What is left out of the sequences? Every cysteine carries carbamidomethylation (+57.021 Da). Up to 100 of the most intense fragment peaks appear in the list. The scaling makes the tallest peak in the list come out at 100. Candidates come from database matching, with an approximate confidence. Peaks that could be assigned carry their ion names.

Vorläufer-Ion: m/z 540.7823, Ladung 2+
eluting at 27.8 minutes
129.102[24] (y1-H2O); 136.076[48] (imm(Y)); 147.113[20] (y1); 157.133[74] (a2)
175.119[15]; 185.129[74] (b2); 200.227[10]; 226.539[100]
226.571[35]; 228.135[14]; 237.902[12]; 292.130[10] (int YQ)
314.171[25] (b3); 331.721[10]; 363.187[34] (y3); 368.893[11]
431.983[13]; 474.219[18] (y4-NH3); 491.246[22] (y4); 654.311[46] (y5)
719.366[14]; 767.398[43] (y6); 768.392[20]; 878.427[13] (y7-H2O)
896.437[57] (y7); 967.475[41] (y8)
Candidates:
1) LAELYQSEK - 99%
Modified residues: none
Calculated monoisotopic mass: 1079.5499 Da
Intensity explained: 68%
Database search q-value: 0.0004
Stretches of unproven order: S7-E8

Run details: The sample comes from Fomitopsis pinicola. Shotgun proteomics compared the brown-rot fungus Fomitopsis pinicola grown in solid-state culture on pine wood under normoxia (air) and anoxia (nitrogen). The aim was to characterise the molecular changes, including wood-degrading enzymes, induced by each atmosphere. Proteins were cut into peptides with trypsin. Note that the instrument was Orbitrap Exploris 480.